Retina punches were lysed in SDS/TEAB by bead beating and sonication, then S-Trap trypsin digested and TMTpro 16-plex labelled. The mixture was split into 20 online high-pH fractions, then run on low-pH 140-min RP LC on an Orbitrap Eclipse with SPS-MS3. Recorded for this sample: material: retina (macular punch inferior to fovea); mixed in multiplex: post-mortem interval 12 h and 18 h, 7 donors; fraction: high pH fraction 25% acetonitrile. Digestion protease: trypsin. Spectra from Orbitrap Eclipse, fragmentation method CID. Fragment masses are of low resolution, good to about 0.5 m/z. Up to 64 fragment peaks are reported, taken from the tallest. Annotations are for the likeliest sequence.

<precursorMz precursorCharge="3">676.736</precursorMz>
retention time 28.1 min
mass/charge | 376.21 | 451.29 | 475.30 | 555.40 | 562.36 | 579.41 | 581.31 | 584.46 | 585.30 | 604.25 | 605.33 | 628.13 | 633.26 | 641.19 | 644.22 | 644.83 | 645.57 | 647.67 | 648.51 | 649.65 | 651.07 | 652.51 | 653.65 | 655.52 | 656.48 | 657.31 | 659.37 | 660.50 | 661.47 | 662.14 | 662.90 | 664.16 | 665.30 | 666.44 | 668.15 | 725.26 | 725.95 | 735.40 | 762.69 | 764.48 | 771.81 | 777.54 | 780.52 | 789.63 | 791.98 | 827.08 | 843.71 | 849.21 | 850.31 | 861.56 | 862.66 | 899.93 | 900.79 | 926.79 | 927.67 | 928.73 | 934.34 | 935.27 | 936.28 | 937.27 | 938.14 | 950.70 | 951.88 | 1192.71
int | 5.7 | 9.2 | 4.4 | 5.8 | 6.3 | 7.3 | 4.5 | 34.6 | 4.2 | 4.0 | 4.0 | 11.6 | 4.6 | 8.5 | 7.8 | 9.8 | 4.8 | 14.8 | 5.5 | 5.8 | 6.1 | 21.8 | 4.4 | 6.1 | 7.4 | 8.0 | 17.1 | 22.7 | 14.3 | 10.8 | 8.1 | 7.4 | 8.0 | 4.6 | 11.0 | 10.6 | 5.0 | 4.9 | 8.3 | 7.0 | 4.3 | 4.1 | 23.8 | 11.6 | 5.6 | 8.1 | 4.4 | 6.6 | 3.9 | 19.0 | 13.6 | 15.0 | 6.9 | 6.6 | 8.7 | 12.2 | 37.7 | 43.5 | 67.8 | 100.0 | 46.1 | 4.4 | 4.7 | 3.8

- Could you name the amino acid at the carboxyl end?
  Lysine, K.

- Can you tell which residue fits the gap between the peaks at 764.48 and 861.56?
  The interval measures 97.08 and matches proline (P), residue mass 97.05.

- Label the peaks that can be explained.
  y1 +K[TMTpro] at 451.29 | y2 +Q at 579.41 | y4 +AN at 764.48 | y5 +P at 861.56 | y6^2 +K[TMTpro] at 647.67 | y8^2 +TE at 762.69 | y9^2 +E at 827.08 | b1 +[TMTpro]-A at 376.21 | b4 +ETE at 735.40 | b5^2 +K[TMTpro] at 584.46 | b8^2 +PAN at 725.26 | b9^2 +Q at 789.63 | y2-NH3 at 562.36 | b7-H2O^2 at 659.37 | b9-H2O^2 at 780.52 | y5 M+1 at 862.66

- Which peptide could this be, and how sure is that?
  [TMTpro]-AETEK[TMTpro]PANQK[TMTpro]
Confidence in the match: 99%